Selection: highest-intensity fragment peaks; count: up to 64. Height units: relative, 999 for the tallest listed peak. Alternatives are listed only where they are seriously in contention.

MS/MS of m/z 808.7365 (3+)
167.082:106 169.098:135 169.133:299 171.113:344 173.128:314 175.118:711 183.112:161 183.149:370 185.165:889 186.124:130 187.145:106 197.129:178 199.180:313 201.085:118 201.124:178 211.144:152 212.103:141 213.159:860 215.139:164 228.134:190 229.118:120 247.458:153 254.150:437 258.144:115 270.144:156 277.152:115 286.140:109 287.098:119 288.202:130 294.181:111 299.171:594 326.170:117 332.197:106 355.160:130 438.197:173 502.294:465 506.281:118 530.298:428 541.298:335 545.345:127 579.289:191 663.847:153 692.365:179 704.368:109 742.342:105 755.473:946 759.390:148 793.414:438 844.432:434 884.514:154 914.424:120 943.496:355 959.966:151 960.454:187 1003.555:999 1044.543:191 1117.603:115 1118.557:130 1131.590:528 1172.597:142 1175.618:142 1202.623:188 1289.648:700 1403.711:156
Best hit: [Carbamidomethyl]-LQLEYC[Carbamidomethyl]SLSAASC[Carbamidomethyl]EPLASVLR 0.85
Matched intensity: 27% | Bonds covered: 12 of 20 | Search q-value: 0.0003 | From protein: Ribonuclease inhibitor (RNH1, P13489) | Taxon: Homo sapiens | Neutral mass: 2423.188 Da | Stretches of unproven order: L3-E4, C6-A10, P15-L16, A17-V19
Explained peaks:
755.473: y7
175.118: y1
299.171: b2
1131.590: y10
171.113: b1
541.298: b4
1044.543: y9
1202.623: y11
884.514: y8
1118.557: y20-18^2
288.202: y2
545.345: y5
258.144: int. ASV
704.368: b5

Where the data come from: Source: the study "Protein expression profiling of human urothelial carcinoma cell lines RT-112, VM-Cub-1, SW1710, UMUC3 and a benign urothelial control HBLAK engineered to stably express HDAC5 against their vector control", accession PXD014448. Derived from Homo sapiens. Sample conditions: strain: UM-UC-3; material: cultured cells; genotype: empty vector control; health: urothelial carcinoma; medium: DMEM GlutaMAX with 10% fetal calf serum. The digestion used trypsin. Setup: Q Exactive, HCD.